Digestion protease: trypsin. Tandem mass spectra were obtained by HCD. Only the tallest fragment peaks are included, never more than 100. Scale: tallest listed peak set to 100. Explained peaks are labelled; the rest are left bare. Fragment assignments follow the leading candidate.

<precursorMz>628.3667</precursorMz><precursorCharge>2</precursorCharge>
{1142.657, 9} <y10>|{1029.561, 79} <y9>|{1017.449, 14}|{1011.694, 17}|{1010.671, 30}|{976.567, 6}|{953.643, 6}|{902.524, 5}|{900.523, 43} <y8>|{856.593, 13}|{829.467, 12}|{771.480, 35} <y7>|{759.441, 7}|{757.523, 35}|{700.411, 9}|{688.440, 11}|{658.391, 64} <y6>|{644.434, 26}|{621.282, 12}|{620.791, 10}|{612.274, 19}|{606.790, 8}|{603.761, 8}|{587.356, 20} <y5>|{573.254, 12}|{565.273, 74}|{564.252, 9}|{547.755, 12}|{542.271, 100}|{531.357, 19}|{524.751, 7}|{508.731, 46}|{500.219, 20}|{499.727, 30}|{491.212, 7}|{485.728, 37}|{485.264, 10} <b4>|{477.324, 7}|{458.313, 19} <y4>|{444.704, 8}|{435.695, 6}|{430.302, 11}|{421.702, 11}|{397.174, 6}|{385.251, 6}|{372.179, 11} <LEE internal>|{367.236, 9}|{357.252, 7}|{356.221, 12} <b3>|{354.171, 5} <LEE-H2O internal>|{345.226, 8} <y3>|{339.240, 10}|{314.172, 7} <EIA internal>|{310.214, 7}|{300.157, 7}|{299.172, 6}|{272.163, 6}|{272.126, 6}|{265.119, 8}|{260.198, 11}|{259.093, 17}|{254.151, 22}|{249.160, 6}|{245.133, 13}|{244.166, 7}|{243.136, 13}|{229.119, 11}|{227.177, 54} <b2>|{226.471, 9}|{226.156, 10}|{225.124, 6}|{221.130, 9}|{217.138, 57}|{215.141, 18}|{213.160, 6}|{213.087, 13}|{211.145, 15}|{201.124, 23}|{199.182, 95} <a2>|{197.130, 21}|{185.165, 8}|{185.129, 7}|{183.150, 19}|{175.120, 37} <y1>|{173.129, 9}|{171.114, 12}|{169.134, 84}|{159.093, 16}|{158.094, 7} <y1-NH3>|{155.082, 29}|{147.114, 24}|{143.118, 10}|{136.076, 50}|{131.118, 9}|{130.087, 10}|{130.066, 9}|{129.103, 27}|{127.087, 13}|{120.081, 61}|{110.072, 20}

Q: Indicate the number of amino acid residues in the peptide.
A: Peptide length = 11 residues.

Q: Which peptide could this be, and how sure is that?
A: LLEEIAEIVAR (firm, 99%)

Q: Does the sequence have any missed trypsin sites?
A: Count: 0.